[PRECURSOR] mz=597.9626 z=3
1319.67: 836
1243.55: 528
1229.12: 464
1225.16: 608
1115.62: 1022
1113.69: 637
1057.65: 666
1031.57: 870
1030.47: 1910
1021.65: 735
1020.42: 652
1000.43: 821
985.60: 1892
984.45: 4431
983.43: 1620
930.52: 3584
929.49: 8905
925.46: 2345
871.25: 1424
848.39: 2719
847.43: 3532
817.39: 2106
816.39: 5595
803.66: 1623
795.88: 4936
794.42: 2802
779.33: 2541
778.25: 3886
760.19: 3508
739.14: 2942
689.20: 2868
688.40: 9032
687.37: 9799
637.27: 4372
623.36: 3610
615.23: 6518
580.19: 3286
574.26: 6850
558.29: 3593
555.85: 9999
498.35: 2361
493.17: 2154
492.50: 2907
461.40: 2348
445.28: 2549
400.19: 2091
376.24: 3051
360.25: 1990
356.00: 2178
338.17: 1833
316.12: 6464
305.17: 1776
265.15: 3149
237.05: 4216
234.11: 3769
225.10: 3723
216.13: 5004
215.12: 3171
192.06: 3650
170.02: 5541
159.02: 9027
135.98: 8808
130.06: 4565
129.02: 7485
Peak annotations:
159.02 → imm W
135.98 → imm Y
129.02 → y1-H2O
316.12 → b2
984.45 → y10
234.11 → y2
558.29 → y11^2
847.43 → y9
760.19 → y8
376.24 → y4
739.14 → y14^2
794.42 → y15-H2O^2
493.17 → y14^3 or y10^2
985.60 → y10 13C
305.17 → y3
803.66 → y15^2
1115.62 → y11
Rank 1: WETPYMHSLATVAASK, confident
Theoretical neutral mass: 1790.8662 Da | Precursor mass error: -0.1 ppm | Cleavages seen: 9 of 15 | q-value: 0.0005 | Measured neutral mass: 1790.866 Da

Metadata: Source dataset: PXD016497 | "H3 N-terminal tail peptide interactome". The sample originates from Xenopus laevis. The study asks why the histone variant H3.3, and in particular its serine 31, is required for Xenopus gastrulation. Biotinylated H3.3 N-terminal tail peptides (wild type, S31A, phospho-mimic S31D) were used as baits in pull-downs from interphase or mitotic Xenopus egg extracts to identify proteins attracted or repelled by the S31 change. Recorded for this sample: material: egg extract; extract: biotinylated H3.3 N-terminal tail peptide pull-down, streptavidin beads. Protease for the digest: trypsin. MS/MS on Orbitrap Fusion, fragmentation by HCD. Fragment tolerance: 0.5 m/z.